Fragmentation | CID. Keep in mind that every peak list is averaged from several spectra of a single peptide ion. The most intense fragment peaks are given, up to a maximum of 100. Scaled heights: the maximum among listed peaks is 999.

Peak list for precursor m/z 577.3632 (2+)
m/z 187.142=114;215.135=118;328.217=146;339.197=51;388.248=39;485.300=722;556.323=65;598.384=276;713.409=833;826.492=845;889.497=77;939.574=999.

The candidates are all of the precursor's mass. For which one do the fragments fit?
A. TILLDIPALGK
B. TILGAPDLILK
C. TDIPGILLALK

A
Totals of matched b and y ions: 9 for A, 4 for B and 0 for C.

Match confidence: near certain
Interpreted peaks: a2 at 187.142 | b2 at 215.135 | b3 at 328.217 | int PALG at 339.197 | y4 at 388.248 | y5 at 485.300 | b5 at 556.323 | y6 at 598.384 | y7 at 713.409 | y8 at 826.492 | y9 at 939.574